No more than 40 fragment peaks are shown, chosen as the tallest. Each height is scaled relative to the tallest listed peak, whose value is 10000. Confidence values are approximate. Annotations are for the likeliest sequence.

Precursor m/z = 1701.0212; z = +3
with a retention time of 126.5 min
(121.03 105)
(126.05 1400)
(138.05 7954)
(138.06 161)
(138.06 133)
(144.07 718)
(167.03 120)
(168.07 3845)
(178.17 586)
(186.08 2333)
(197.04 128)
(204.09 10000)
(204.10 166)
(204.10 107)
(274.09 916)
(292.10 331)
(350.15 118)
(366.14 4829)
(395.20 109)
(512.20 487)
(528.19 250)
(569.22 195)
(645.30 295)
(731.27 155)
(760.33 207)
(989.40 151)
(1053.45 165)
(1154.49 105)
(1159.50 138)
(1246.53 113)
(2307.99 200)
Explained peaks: none made
Best hit: no confident match
Neutral mass: 5100.042 Da

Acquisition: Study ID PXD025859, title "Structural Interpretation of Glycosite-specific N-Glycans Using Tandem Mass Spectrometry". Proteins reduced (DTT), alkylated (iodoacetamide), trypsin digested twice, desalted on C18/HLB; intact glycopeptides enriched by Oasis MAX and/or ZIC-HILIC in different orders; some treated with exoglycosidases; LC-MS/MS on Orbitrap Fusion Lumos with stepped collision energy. Conditions of this sample: organism: Mus musculus; material: brain; treatment: untreated; extract: C18 desalting, MAX then HILIC glycopeptide enrichment. The digesting enzyme was trypsin. Spectra were recorded on Orbitrap Fusion Lumos using HCD fragmentation.